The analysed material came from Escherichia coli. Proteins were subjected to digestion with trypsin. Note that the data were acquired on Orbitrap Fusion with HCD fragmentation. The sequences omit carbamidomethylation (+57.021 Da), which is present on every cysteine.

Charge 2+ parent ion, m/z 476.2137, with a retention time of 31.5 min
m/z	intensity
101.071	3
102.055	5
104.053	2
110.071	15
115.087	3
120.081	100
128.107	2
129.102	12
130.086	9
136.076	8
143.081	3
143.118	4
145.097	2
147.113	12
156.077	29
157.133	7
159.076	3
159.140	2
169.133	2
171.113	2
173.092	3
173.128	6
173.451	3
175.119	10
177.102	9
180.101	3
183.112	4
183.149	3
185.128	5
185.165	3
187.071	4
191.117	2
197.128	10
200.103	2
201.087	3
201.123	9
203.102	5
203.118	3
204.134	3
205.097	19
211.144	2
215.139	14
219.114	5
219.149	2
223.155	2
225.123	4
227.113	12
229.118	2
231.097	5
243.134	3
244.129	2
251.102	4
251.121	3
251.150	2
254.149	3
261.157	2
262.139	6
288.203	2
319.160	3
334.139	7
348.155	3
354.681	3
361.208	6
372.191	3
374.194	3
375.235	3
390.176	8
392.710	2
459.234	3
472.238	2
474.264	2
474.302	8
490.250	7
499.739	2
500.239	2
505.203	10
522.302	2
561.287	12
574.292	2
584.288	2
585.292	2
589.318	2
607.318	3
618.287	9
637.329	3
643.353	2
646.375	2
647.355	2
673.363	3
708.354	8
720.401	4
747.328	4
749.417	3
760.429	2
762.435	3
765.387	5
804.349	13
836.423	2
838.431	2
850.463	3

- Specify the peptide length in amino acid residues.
  It has 8 residues.

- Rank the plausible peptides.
  FGELDYAH
Est. probability: 99%
Lower-ranked matches: none

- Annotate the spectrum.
  imm(E) 102.055
imm(H) 110.071
imm(F) 120.081
imm(Y) 136.076
y(1) 156.077
internal-GE-CO 159.076
a(2) 177.102
internal-GE 187.071
internal-LD-CO 201.123
b(2) 205.097
internal-EL-CO 215.139
internal-EL-H2O 225.123
y(2) 227.113
internal-LD 229.118
internal-EL 243.134
b(3) 334.139
y(3) 390.176
y(4) 505.203
y(5) 618.287
y(6) 747.328
y(7) 804.349

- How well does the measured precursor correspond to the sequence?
  The calculated m/z is 476.2140, so the error is -0.6 ppm.